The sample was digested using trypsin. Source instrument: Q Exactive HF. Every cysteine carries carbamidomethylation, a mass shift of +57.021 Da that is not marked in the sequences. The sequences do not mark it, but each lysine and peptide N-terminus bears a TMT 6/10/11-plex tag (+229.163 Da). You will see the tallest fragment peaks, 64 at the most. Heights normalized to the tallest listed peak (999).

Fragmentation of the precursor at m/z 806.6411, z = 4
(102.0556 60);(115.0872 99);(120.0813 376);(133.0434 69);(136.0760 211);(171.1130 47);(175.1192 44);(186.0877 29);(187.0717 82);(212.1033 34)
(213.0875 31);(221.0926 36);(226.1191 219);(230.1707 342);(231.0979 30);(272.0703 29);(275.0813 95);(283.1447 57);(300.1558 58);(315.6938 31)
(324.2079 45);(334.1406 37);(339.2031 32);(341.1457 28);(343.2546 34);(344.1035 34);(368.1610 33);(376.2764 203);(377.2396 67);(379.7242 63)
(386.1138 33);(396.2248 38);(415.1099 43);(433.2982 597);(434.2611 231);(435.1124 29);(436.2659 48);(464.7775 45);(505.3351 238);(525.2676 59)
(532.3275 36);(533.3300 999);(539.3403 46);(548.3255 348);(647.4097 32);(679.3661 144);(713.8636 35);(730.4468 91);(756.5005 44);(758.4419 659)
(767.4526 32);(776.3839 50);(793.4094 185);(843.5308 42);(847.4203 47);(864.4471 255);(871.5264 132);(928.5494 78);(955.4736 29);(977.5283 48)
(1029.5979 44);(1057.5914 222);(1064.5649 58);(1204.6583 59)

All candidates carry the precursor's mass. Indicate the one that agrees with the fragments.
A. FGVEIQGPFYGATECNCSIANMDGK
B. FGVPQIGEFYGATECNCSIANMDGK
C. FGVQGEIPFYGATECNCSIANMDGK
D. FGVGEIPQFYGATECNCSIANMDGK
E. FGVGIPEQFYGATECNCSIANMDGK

B fits best.

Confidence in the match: 99%
Identified fragments: immonium E = 102.0556, immonium F = 120.0813, immonium C(cam) = 133.0434, immonium Y = 136.0760, IG internal = 171.1130, AN internal = 186.0877, GE internal = 187.0717, TE-H2O internal = 213.0875, YG internal = 221.0926, PQ internal = 226.1191, whole tag = 230.1707, TE internal = 231.0979, CN internal = 275.0813, IGE internal = 300.1558, GEF internal = 334.1406, PQI internal = 339.2031, FYG internal = 368.1610, y1 = 376.2764, b1 = 377.2396, PQIG internal = 396.2248, y2 = 433.2982, b2 = 434.2611, CNC internal = 435.1124, a3 = 505.3351, PQIGE internal = 525.2676, b3 = 533.3300, y3 = 548.3255, y4 = 679.3661, a5 = 730.4468, b5 = 758.4419, y5-NH3 = 776.3839, y5 = 793.4094, a6 = 843.5308, y6-NH3 = 847.4203, y6 = 864.4471, b6 = 871.5264, b7 = 928.5494, y7 = 977.5283, a8 = 1029.5979, b8 = 1057.5914, y8 = 1064.5649, b9 = 1204.6583